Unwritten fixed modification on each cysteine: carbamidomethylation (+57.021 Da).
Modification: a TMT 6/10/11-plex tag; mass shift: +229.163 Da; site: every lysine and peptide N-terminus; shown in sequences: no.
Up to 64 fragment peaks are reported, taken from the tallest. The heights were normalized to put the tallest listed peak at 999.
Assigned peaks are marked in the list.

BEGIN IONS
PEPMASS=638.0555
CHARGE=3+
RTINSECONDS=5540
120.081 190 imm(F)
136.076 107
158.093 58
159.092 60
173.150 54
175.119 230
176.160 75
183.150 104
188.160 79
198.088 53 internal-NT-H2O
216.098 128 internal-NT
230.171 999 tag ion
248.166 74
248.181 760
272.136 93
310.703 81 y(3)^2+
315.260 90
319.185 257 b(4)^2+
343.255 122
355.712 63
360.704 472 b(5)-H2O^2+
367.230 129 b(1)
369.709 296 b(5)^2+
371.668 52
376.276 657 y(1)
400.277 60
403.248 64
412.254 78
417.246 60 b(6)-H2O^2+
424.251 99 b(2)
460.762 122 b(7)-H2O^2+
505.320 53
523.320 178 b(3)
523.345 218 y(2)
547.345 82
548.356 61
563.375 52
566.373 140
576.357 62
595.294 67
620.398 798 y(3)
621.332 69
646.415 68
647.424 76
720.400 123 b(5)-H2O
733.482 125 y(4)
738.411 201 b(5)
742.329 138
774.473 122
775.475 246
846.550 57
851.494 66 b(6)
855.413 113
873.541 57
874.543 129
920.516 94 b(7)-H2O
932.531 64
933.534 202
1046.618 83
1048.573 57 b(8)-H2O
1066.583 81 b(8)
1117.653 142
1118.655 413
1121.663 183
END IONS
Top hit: HGVNTISQIIPFK
Certainty: 99%
Not ruled out: n/a
Mods: only the fixed ones | Formula: C83[13C]8H148N20[15N]2O22 | Precursor mass error: +5.2 ppm | Share of listed intensity explained: 53% | Bond coverage: 11 of 12 | From protein: Ribosomal L1 domain-containing protein 1 (Rsl1d1, Q8BVY0) | Residues: 120-132 | Order not shown by the fragments: S7-Q8
Looks chimeric with: LGFVAGVINR/2 at m/z 637.90, with y(1) 175.119, b(2) 400.277, b(3) 547.345, b(4) 646.415, b(6) 774.473, b(7) 873.541, y(9) 932.531

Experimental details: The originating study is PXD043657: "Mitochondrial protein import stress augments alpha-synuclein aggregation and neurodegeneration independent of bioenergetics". The sample analysed here came from Mus musculus. Digestion: trypsin. The measurements were made on Orbitrap Fusion Lumos.